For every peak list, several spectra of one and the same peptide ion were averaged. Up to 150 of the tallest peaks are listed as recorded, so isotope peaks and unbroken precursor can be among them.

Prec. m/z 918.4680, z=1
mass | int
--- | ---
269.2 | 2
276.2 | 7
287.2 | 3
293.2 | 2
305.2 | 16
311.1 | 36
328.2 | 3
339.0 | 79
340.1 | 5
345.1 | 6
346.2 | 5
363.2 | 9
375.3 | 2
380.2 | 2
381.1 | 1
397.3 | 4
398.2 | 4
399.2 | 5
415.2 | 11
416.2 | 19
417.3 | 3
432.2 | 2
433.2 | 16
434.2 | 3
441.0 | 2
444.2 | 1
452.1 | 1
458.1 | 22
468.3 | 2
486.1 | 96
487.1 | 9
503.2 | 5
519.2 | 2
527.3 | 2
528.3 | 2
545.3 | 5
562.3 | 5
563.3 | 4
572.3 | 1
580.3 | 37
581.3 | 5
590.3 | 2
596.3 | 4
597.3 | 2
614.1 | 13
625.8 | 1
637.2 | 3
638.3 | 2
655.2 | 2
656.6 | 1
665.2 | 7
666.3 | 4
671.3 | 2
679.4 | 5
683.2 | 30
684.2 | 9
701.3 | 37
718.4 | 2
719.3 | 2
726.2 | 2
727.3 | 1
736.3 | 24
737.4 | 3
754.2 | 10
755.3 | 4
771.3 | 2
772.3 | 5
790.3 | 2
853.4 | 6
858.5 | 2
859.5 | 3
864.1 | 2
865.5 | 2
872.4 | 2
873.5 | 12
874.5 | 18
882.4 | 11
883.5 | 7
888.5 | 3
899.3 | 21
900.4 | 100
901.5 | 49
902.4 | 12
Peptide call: Q[Gln->pyro-Glu]AGVFQSAK - 99%
Bond coverage: 5 of 8
Protein match: Cytochrome c oxidase subunit 6C-2 (Cox6c2, P11951)
Order not fixed by the main ion series: Q1-A2, G3-V4, A8-K9
Fragment matches: y3 +SAK at 305.2, y4 +Q at 433.2, y5 +F at 580.3, y7 +GV at 736.3, b4 at 339.0, b5 +F at 486.1, b6 +Q at 614.1, b7 +S at 701.3, y4-H2O at 415.2, y4-NH3 at 416.2, b7-H2O at 683.2, b8-H2O at 754.2, a4 at 311.1, a5 at 458.1, prec-H2O at 900.4, y4-NH3 isotope at 417.3, y4 isotope at 434.2, b5 isotope at 487.1, y5 isotope at 581.3, b7-H2O isotope at 684.2, y7 isotope at 737.4, b8-H2O isotope at 755.3

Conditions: Sample organism: Rattus norvegicus. The fragments were produced by CID. MS2 resolution: low (0.5 m/z tolerance).